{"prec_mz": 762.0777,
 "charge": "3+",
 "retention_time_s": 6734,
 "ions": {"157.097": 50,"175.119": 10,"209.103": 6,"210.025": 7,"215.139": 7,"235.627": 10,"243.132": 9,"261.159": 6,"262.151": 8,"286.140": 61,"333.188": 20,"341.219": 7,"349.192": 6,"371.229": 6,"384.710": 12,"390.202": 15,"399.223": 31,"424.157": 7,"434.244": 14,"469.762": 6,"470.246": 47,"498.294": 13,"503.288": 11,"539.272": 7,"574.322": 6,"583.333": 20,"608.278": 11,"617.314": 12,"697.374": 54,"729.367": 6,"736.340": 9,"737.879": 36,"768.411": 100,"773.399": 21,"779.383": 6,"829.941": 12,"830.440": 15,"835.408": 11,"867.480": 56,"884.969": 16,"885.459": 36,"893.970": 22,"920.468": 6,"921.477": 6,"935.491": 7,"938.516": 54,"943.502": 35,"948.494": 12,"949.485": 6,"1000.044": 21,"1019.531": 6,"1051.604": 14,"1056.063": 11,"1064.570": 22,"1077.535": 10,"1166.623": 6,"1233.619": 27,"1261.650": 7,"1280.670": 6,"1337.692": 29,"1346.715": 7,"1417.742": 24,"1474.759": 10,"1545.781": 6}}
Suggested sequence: GVELVQLAHGNDLAVANIHASR
P(correct): 99%
Also possible: -
Theoretical neutral mass: 2283.2084 Da; Precursor error: +1.3 ppm; Backbone bonds with an ion: 20 of 21; Protein's organism: Pseudomonas aeruginosa; Order taken from the database: G1-V2
Fragment annotation: b2 157.097 | y1 175.119 | AH internal 209.103 | EL-CO internal 215.139 | y4²⁺ 235.627 | EL internal 243.132 | y2 262.151 | b3 286.140 | y3 333.188 | LVQ internal 341.219 | y6²⁺ 349.192 | a4 371.229 | y7²⁺ 384.710 | b4 399.223 | HGND internal 424.157 | y8²⁺ 434.244 | y9²⁺ 469.762 | y4 470.246 | b5 498.294 | y5 583.333 | b12²⁺ 617.314 | y6 697.374 | y14-NH3²⁺ 729.367 | y14²⁺ 737.879 | y7 768.411 | y15²⁺ 773.399 | y16²⁺ 829.941 | y16²⁺ isotope 830.440 | y8 867.480 | y17-H2O²⁺ 884.969 | y17-NH3²⁺ 885.459 | y17²⁺ 893.970 | y9 938.516 | y18²⁺ 943.502 | y19²⁺ 1000.044 | y10 1051.604 | y20-NH3²⁺ 1056.063 | y20²⁺ 1064.570 | y11 1166.623 | b12 1233.619 | y12 1280.670 | y13 1337.692 | b13 1346.715 | b14 1417.742 | y14 1474.759 | y15 1545.781

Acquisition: Sample organism: Pseudomonas aeruginosa PAO1. Conditions of this sample: strain: PAO1; material: cell lysate; medium: iron-starvation medium. Digestion: trypsin. Which instrument? Q Exactive.